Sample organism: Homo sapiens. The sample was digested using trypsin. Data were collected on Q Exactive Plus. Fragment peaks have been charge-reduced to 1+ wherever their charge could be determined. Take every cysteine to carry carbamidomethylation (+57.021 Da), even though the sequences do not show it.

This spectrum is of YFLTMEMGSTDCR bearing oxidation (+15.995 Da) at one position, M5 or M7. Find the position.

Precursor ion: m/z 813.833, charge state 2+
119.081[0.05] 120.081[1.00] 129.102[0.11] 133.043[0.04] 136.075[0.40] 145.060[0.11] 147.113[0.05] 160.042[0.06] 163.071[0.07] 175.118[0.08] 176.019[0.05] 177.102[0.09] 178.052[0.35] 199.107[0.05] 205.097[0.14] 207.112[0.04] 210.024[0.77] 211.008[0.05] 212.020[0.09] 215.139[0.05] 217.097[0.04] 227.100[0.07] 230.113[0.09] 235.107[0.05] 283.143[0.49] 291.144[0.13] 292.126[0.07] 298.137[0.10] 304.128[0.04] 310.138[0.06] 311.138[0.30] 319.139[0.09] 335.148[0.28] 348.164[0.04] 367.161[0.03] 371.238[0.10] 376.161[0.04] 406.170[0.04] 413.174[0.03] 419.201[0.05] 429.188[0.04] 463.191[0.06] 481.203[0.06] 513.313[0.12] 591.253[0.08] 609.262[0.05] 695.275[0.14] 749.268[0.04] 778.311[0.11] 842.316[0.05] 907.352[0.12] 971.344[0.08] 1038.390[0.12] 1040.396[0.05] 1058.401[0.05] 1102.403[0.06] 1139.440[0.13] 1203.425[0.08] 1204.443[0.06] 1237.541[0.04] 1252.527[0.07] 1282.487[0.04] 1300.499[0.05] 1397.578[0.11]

Placement on M7 fits y7 at 842.316 and y8 at 971.344; placement on M5 does not. With the modification at M7, the peptide reads YFLTMEM[Oxidation]GSTDCR.

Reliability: almost certain
Fragment assignments:
120.081 imm. F
133.043 imm. C(cam)
136.075 imm. Y
175.118 y1
283.143 a2
311.138 b2
335.148 y2
695.275 y6
778.311 y7-CH4SO
842.316 y7
907.352 y8-CH4SO
971.344 y8
1038.390 y9-CH4SO
1102.403 y9
1139.440 y10-CH4SO
1203.425 y10
1252.527 y11-CH4SO